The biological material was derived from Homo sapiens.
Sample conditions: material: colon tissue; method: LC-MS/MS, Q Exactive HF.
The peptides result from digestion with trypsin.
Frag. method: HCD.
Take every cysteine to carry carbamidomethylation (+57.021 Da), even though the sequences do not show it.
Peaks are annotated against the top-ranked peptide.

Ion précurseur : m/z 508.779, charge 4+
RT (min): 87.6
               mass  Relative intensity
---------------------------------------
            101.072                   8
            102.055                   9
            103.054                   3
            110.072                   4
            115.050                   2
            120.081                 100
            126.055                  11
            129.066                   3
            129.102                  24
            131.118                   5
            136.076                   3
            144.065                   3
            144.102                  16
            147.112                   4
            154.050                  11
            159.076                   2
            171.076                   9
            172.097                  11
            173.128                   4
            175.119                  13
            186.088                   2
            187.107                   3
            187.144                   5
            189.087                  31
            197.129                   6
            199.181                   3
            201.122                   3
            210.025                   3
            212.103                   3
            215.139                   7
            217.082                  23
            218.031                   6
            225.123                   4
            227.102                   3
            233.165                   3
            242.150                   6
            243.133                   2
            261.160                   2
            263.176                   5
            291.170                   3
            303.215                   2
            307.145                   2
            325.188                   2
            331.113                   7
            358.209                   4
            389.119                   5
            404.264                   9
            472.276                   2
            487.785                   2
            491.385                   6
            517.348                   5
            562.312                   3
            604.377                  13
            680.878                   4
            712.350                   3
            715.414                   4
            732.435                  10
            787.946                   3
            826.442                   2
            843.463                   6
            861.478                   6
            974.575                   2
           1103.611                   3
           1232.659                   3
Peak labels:
175.119,y1 +R
303.215,y2 +K
404.264,y3 +T
517.348,y4 +L
604.377,y5 +S
732.435,y6 +Q
861.478,y7 +E
974.575,y8 +I
487.785,y8 2+
1103.611,y9 +E
1232.659,y10 +E
680.878,y11 2+ +K
787.946,y13 2+ +TL
217.082,b2 +SE
715.414,y6-NH3
358.209,y6-NH3 2+
843.463,y7-H2O
189.087,a2
472.276,int TLKE
101.072,Imm-Q
102.055,Imm-E
Leading candidate: SEIQTLKEEIEQSLTKR - 99%
Modified residues: none | Explained intensity: 34% | Bond coverage: 13 of 16 | Protein: E3 ubiquitin/ISG15 ligase TRIM25 (TRIM25, Q14258) | Organism: Homo sapiens | Order taken from the database: S1-E2, I3-Q4, T5-L6